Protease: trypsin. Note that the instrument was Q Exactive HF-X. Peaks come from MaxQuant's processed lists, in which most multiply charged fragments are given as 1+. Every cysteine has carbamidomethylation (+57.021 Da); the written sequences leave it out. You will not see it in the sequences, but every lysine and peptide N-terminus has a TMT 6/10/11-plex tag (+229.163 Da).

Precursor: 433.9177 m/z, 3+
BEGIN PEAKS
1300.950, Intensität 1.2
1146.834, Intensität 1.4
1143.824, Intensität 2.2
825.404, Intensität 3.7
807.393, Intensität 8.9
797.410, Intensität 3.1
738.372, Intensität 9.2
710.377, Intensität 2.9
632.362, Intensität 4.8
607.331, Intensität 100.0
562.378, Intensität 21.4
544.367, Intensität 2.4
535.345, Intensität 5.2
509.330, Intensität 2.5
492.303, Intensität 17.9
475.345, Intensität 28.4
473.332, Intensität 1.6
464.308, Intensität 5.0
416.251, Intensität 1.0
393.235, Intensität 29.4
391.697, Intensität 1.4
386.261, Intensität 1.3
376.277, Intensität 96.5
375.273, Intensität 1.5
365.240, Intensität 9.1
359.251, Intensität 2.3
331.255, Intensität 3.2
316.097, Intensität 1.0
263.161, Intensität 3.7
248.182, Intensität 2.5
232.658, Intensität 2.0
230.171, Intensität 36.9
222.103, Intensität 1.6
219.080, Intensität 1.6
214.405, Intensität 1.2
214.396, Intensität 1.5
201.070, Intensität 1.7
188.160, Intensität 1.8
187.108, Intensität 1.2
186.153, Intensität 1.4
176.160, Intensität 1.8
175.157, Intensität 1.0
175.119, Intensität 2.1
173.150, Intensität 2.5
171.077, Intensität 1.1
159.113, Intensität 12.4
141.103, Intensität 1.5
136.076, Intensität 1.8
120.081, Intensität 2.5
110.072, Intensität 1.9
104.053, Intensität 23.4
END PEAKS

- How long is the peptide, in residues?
  7 residues long.

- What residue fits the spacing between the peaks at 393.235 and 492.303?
  The residue matching the gap of 99.068 is valine (V), residue mass 99.068.

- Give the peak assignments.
  376.277 is y(1)+ +K, 475.345 is y(2)+ +V, 562.378 is y(3)+ +S, 393.235 is b(1)+ +Y, 492.303 is b(2)+ +V, 607.331 is b(3)+ +D, 738.372 is b(4)+ +M, 825.404 is b(5)+ +S, 359.251 is y(1)-NH3+, 544.367 is y(3)-H2O+, 807.393 is b(5)-H2O+, 365.240 is a(1)+, 464.308 is a(2)+, 710.377 is a(4)+, 797.410 is a(5)+, 159.113 is int(SV-CO), 187.108 is int(SV), 201.070 is int(MS-H2O), 219.080 is int(MS), 104.053 is imm(M), 136.076 is imm(Y), 230.171 is tag ion

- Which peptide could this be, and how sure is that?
  YVDMSVK
Match confidence: 0.99
Also possible: none in contention

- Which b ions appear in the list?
  b1, b2, b3, b4 and b5.

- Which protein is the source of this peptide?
  ATP synthase peripheral stalk subunit OSCP, mitochondrial (ATP5PO, P48047), residues 193 to 199.

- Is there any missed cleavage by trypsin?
  None present.